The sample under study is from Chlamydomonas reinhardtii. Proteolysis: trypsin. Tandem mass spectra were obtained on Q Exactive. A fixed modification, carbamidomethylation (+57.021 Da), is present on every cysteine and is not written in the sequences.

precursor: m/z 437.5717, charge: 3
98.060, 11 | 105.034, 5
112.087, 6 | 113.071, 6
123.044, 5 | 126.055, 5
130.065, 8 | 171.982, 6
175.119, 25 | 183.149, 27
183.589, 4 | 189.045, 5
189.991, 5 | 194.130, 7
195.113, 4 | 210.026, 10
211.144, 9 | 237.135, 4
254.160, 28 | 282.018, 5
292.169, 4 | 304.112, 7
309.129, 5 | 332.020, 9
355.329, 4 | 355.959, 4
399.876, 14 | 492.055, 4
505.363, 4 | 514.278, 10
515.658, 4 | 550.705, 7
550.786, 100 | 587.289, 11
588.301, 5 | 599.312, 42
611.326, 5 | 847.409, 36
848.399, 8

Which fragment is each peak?
| m/z | ion |
|---|---|
| 175.119 | y1 |
| 587.289 | y4 |
| 847.409 | y6 |
| 550.786 | y8 2+ |
| 599.312 | y9 2+ |
| 399.876 | y9 3+ |
| 211.144 | b2 |
| 183.149 | a2 |
| 195.113 | int. PP |
| 254.160 | int. PR |
| 514.278 | int. PRPY |
| 611.326 | int. PPRPY |
| 112.087 | imm(R-NH3) |

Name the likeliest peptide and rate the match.
  LPPRPYPWER	99%